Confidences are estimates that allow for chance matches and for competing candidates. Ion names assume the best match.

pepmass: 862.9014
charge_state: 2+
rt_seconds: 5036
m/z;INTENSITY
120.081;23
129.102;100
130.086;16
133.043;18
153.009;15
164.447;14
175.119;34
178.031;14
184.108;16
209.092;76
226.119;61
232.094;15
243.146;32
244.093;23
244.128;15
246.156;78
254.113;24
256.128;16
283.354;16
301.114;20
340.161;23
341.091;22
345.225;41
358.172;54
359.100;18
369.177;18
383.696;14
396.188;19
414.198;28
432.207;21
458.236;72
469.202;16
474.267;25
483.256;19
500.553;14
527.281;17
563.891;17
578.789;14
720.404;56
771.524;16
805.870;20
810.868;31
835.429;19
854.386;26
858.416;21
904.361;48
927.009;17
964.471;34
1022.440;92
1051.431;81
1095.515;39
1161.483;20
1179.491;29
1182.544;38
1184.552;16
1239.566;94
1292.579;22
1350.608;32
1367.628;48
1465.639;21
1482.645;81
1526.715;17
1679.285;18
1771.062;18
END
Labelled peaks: imm F = 120.081 | y1 = 175.119 | b2-NH3 = 226.119 | b2 = 243.146 | int. DQ = 244.093 | int. KD = 244.128 | int. DQG = 301.114 | b3-H2O = 340.161 | y3 = 345.225 | b3 = 358.172 | b4-NH3 = 469.202 | y4 = 474.267 | y6 = 720.404 | y14++ = 805.870 | y7 = 835.429 | precursor-NH3++ = 854.386 | y8 = 964.471 | y9 = 1095.515 | y10 = 1182.544 | y11 = 1239.566 | y12-NH3 = 1350.608 | y12 = 1367.628 | y13-NH3 = 1465.639 | y13 = 1482.645
Candidate: NKDQGSMEDFVEGLR (prob. 99%)
Error: +2.7 ppm
Share of listed intensity explained: 43%
Backbone bonds with an ion: 12 of 14
Protein: EF-hand domain-containing protein (zgc:153867, A0A8P4KNU3)
Protein positions: 138-152
Organism: Dicentrarchus labrax
Precursor neutral mass: 1723.788 Da
Residues the ladder does not order: F10-V11, G13-L14

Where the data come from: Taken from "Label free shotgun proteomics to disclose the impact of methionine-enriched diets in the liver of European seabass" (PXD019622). The sample originates from Dicentrarchus labrax. Sample conditions: material: liver; time: 85 days of feeding. The protease here was trypsin. The spectra were recorded on Q Exactive.